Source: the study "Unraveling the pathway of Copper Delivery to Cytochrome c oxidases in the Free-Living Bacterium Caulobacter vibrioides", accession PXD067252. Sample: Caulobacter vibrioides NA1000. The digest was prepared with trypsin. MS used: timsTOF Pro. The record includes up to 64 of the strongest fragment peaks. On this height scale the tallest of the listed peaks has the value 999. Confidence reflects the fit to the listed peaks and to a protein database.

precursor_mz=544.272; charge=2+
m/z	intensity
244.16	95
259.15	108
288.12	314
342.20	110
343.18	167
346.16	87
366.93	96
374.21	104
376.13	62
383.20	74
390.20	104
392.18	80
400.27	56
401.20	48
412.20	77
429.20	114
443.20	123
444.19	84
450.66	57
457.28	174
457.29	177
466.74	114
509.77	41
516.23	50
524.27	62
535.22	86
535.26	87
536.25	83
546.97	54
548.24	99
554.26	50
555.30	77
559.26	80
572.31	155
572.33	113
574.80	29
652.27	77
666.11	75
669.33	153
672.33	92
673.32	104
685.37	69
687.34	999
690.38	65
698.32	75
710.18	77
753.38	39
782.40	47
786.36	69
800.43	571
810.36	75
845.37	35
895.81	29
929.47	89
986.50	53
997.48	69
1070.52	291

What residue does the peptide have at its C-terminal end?
K, that is, lysine.

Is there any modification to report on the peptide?
Yep: deamidation on N5.

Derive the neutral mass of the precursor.
In daltons, 1086.529, from (m/z − 1.00728) × 2.

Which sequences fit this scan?
TGEIN(deam)DGRPK
Match confidence: confident, 99%
Other candidates: n/a

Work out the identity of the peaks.
400.27 is y3 | 572.31 is y5 | 687.34 is y6 | 800.43 is y7 | 929.47 is y8 | 288.12 is b3 | 401.20 is b4 | 516.23 is b5 | 669.33 is y6-H2O | 535.26 is precursor-H2O^2+

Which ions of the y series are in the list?
y3, y5, y6, y7 and y8.